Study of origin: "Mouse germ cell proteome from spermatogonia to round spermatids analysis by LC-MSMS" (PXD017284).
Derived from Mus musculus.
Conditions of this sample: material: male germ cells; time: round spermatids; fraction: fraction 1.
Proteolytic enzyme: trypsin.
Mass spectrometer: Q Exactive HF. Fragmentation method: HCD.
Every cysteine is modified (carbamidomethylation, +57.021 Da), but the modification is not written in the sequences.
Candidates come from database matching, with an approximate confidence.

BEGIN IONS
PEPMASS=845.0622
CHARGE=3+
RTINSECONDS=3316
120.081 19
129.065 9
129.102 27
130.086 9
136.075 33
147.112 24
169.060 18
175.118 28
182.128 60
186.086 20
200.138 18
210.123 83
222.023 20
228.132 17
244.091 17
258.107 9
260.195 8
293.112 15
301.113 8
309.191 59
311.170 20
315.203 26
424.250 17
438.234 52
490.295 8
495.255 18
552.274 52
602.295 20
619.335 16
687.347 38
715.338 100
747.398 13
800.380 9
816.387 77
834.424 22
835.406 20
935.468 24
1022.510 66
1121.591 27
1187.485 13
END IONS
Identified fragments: 169.060 b2-NH3; 175.118 y1; 186.086 b2; 301.113 b3; 490.295 y4; 619.335 y5; 747.398 y6; 834.424 y7; 935.468 y8; 1022.510 y9; 1121.591 y10
Ranked matches:
* GQDQAVVDHTETMVSTSQELTTR, 90%
Modified residues: none; Elemental formula: C102H169N31O42S; Theoretical neutral mass: 2532.1762 Da; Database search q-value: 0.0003; From protein: Lysine-specific demethylase 4D (Kdm4d, Q3U2K5); Stretches of unproven order: G1-Q2, Q4-M13, L20-T22